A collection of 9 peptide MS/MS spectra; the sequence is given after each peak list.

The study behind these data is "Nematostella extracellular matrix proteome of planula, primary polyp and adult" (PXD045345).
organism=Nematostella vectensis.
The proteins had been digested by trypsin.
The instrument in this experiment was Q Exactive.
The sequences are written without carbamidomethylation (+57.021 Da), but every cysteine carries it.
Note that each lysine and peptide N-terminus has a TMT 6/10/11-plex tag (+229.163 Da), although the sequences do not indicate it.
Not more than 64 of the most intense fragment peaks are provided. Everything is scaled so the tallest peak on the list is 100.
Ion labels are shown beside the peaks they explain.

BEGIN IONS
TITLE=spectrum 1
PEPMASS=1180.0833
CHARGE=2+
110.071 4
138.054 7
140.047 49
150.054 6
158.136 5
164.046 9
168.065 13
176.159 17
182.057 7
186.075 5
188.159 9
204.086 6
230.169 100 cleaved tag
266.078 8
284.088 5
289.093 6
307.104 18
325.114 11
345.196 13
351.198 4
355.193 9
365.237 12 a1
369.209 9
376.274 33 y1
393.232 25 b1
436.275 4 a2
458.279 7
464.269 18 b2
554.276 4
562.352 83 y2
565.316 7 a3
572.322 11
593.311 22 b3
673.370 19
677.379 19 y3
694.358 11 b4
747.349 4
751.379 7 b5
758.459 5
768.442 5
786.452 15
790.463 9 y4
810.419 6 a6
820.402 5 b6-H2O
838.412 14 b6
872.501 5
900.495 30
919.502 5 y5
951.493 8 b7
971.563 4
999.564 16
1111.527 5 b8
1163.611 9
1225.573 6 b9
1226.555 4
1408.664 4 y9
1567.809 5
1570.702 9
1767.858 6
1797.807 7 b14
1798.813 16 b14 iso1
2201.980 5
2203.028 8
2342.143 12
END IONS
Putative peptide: YAETGSLCNSQEIDWK 99%
Explained intensity: 51% | Taxon: Nematostella vectensis

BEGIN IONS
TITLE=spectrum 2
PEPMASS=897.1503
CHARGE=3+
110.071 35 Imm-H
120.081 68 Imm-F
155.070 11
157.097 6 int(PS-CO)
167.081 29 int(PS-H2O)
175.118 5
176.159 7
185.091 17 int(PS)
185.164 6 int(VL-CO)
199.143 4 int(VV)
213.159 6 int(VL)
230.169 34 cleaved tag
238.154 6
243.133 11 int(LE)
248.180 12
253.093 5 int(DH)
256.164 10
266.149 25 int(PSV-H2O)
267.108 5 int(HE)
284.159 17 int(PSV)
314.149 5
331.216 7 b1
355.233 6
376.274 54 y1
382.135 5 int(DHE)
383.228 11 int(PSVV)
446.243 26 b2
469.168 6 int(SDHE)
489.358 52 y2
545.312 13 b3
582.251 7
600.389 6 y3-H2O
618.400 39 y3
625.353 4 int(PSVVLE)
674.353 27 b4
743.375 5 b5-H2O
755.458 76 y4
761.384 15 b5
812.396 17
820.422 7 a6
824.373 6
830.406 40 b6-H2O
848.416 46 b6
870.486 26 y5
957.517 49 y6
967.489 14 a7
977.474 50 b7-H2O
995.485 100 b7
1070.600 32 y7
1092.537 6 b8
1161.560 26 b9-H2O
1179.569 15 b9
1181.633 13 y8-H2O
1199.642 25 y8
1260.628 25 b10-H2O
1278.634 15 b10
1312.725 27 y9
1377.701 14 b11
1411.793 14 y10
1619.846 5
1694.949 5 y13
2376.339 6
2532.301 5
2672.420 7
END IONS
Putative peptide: TDVESSFPSVVLELSDHEIK 99%
Explained intensity: 91% | Taxon: Nematostella vectensis

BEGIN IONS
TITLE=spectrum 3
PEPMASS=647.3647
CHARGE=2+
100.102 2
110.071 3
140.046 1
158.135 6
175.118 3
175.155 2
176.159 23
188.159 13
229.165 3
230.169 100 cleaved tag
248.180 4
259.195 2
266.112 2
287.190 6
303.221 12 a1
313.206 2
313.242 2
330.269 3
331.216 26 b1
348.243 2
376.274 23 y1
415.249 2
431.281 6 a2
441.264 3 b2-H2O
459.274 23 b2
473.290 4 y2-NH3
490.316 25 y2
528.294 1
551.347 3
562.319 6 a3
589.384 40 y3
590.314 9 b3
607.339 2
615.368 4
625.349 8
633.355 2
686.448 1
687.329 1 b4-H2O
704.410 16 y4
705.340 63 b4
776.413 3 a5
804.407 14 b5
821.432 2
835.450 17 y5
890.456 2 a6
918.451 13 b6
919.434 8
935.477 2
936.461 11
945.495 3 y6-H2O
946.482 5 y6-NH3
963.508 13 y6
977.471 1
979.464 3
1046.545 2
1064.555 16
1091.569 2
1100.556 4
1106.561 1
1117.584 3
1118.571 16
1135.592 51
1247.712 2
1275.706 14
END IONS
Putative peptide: TQMDVNK 99%
Explained intensity: 64% | Taxon: Nematostella vectensis

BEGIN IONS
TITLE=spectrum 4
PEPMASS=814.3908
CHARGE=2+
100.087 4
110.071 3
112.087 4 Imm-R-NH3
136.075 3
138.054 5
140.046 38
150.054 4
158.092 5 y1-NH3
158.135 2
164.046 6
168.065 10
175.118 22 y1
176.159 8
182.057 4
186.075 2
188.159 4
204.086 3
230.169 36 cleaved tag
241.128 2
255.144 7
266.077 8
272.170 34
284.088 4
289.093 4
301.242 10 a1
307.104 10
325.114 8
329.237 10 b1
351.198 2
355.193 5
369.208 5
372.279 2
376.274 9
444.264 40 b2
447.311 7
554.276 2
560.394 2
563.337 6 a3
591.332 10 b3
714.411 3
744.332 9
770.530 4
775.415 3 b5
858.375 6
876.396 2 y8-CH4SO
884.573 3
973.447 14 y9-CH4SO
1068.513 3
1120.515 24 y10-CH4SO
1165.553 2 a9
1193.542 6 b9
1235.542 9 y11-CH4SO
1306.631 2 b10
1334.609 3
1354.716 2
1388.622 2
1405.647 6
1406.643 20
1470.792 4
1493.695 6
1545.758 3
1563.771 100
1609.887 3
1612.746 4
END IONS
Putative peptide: VDFPSCSGNLM[Oxidation]R 99%
Explained intensity: 35% | Taxon: Nematostella vectensis

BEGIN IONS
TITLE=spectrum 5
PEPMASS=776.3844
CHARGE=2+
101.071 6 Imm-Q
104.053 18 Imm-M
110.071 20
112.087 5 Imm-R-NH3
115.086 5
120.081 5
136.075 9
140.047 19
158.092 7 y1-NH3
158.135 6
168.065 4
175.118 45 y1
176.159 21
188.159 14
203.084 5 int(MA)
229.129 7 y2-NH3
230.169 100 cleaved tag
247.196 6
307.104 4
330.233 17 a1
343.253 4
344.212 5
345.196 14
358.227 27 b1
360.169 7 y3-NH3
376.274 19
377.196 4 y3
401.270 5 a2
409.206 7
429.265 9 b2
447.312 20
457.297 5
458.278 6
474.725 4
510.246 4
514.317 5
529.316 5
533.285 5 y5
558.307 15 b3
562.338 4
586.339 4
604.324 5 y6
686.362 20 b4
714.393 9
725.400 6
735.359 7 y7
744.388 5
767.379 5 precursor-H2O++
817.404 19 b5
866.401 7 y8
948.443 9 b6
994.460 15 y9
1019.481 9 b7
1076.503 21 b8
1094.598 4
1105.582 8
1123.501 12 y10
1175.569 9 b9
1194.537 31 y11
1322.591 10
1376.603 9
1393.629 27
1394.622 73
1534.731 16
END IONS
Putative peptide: QAEQMMAGVMAR 99%
Explained intensity: 54% | Taxon: Nematostella vectensis

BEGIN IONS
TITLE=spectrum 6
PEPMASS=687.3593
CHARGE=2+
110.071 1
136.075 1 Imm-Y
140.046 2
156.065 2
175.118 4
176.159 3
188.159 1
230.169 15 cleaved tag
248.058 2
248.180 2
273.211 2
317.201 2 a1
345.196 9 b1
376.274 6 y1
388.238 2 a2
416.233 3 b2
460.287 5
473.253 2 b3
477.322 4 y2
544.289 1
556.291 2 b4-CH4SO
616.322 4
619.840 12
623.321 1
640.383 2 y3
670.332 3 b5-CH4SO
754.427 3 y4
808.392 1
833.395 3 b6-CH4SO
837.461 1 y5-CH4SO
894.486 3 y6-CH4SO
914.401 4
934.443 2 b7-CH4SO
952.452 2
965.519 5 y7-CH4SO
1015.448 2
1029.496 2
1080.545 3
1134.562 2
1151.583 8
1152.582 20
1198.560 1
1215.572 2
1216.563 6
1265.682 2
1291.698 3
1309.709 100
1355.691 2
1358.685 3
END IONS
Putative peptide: DAGM[Oxidation]NYTK 90%
Explained intensity: 25% | Taxon: Nematostella vectensis

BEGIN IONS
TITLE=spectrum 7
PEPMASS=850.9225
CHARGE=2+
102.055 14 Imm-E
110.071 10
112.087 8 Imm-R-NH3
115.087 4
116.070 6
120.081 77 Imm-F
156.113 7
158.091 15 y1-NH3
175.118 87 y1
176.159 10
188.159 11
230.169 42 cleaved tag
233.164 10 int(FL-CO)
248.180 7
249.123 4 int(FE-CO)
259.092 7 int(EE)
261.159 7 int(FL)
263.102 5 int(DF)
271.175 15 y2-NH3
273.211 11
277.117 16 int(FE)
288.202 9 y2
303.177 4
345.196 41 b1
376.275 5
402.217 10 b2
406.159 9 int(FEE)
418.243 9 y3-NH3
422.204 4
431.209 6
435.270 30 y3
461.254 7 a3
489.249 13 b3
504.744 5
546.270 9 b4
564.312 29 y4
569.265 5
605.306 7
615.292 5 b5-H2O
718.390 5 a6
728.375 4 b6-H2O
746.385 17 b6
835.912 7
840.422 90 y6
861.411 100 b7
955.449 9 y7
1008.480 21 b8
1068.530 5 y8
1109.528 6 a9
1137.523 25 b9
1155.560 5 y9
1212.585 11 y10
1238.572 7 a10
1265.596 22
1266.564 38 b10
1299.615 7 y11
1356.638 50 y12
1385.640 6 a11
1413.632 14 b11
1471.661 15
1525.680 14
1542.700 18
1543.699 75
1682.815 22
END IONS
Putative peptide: DGSGSLDFEEFLR 99%
Explained intensity: 77% | Taxon: Nematostella vectensis

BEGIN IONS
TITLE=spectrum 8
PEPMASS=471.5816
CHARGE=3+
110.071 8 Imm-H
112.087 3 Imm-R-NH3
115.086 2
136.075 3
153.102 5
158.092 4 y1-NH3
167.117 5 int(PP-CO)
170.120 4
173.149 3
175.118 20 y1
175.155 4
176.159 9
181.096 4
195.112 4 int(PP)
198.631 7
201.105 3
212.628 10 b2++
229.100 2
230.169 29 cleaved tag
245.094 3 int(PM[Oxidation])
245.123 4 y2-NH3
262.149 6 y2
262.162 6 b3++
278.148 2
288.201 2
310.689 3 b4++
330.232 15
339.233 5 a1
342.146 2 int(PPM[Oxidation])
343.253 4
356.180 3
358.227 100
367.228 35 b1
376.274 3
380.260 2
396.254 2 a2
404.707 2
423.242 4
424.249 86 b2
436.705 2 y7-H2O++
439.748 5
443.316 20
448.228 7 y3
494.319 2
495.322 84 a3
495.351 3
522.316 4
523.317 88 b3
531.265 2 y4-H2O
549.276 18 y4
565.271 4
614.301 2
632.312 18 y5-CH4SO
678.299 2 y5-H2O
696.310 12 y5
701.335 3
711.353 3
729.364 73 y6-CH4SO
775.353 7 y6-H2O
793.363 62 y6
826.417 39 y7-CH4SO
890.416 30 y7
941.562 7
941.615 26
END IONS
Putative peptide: HGVPPM[Oxidation]TWSR 99%
Explained intensity: 72% | Taxon: Nematostella vectensis

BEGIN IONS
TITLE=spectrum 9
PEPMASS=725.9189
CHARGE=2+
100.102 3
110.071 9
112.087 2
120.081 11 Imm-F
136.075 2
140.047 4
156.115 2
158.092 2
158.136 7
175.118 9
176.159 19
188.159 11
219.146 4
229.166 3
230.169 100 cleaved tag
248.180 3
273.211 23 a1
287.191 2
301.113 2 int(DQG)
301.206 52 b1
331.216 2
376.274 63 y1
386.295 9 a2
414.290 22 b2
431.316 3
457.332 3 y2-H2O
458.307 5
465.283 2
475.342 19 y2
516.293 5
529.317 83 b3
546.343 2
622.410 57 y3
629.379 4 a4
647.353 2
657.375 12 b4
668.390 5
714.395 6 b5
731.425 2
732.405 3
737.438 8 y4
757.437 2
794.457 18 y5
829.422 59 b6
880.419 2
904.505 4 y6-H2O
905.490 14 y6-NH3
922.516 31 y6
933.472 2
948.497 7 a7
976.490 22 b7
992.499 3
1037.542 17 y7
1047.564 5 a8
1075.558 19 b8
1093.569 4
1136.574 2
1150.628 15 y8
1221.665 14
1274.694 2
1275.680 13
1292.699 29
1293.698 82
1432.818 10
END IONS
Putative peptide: ALDQGDFVK 99%
Explained intensity: 71% | Taxon: Nematostella vectensis